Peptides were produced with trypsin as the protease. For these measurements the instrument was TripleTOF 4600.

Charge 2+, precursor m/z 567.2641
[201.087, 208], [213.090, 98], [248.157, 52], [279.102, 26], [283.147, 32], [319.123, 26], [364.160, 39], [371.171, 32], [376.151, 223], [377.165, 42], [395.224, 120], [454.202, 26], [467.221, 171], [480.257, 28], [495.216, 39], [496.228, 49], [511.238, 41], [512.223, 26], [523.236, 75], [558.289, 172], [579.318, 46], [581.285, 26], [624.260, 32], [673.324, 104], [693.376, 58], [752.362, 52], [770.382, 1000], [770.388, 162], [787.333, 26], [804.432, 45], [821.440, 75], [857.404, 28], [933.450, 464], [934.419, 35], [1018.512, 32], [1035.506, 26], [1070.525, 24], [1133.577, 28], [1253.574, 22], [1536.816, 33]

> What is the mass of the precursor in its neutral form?
Neutral mass: 1132.514 Da; formula: (m/z − 1.00728) × 2.

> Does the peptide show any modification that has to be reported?
No, nothing to report.

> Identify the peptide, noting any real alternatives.
AEYPDYFTK
Posterior probability: 99%
Could also be: none

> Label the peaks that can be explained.
770.382 is y(6); 933.450 is y(7); 376.151 is internal-YPD; 201.087 is b(2); 558.289 is y(4); 467.221 is y(7)²⁺; 395.224 is y(3); 673.324 is y(5); 523.236 is y(8)-NH3²⁺; 752.362 is y(6)-H2O; 248.157 is y(2)